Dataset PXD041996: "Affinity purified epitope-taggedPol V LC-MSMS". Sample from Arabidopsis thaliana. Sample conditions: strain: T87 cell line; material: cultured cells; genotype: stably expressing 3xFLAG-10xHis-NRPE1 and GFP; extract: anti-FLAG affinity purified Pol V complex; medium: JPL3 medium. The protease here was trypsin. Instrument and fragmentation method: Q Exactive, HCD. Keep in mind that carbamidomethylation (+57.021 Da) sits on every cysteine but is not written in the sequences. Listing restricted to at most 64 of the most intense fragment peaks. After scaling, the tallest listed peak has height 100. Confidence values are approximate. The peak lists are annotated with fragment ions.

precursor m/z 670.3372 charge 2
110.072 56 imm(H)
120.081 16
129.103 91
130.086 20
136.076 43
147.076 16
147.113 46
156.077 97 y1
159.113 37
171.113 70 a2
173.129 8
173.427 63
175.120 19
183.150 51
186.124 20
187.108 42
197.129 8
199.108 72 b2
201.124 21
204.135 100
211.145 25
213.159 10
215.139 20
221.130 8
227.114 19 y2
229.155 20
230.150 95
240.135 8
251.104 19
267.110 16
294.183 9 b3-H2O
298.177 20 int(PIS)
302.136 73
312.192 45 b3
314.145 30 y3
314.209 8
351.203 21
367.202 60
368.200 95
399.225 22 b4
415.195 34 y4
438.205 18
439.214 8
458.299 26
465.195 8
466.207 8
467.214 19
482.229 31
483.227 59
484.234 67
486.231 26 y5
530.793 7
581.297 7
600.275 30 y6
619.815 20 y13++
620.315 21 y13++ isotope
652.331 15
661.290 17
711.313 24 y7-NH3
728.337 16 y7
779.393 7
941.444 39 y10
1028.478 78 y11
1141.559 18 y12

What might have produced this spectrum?
TPISGGVQNATSAH [high, 99%]